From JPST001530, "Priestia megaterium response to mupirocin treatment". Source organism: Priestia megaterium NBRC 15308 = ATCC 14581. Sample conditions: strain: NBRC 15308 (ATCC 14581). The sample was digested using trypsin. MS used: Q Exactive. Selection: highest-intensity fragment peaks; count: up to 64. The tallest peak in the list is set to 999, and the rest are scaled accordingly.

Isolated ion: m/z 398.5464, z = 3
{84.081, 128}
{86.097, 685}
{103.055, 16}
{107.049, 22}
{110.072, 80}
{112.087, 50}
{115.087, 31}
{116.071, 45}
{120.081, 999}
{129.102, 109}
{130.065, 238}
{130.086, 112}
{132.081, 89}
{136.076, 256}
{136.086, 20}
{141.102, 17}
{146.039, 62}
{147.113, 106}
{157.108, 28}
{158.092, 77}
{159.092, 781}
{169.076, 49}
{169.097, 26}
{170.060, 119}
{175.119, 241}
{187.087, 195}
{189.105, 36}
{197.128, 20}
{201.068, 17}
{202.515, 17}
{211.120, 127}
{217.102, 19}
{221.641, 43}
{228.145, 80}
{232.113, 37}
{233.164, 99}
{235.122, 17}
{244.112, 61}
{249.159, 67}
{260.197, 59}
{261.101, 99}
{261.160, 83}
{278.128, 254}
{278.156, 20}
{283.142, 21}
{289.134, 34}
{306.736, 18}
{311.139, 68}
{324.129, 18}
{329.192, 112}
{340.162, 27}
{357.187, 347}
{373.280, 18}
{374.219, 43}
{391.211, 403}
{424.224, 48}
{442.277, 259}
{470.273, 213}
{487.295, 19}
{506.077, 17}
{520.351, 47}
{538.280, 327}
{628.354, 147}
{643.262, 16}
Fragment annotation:
- y1 +R, 175.12
- y2 +C, 278.13
- y3 +L, 391.21
- y4 +F, 538.28
- b2 +AR, 228.15
- b3 +E, 357.19
- b4 +I, 470.27
- y1-18, 157.11
- y1-17, 158.09
- y2-17, 261.10
- b2-17, 211.12
- b3-17, 340.16
- a3, 329.19
- a4, 442.28
- LC-28 internal, 189.11
- LC internal, 217.10
- FL-28 internal, 233.16
- FL internal, 261.16
- imm. L/I, 86.10
- imm. R-17, 112.09
- imm. F, 120.08
- imm. W, 159.09
Rank 1: AREIWFLCR [confident]
Modified residues: none | Formula: C55H84N16O12S | Monoisotopic mass: 1192.6175 Da | Mass error: -0.1 ppm | Bonds covered: 7 of 8 | Species: Priestia megaterium